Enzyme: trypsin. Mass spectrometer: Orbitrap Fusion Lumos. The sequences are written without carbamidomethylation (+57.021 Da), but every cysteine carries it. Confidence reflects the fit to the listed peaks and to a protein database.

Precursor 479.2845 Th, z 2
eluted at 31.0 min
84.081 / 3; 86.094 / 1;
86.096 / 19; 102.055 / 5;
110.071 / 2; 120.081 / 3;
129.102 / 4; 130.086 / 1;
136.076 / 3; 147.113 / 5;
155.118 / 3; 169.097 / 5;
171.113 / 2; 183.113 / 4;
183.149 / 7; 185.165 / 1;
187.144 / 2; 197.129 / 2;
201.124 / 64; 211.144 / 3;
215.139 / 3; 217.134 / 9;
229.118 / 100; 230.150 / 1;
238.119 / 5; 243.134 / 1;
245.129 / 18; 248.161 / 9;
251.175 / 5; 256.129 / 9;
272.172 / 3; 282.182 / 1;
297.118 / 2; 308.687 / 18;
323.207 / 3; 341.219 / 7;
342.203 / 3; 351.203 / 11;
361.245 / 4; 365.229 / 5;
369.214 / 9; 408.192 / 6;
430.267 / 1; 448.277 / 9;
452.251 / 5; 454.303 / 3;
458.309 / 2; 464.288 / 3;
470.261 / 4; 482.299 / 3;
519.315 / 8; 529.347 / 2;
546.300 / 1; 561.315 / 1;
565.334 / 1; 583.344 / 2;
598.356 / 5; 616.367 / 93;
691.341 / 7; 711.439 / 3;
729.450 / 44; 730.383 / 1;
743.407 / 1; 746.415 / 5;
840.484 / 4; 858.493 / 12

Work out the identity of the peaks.
147.113  y1
248.161  y2
361.245  y3
448.277  y4
519.315  y5
616.367  y6
308.687  y6(2+)
729.450  y7
365.229  y7(2+)
858.493  y8
229.118  b2
342.203  b3
129.102  y1-H2O
130.086  y1-NH3
230.150  y2-H2O
430.267  y4-H2O
598.356  y6-H2O
711.439  y7-H2O
840.484  y8-H2O
201.124  a2
169.097  internal-PA
183.149  internal-LP-CO
187.144  internal-IT-CO
197.129  internal-IT-H2O
211.144  internal-LP
215.139  internal-IT
238.119  internal-PAS-H2O
243.134  internal-EL
256.129  internal-PAS
282.182  internal-LPA
369.214  internal-LPAS
470.261  internal-PASIT
84.081  Imm-K-NH3
86.096  Imm-L/I
102.055  Imm-E

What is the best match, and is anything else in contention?
VELPASITK [near certain]

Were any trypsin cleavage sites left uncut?
Zero missed sites.

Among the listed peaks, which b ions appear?
b2 and b3.

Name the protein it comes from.
Leucine rich repeat protein (PIOMA14_I_1930, A0A0S3ULT8), residues 291 to 299 (shared; other genes: 1).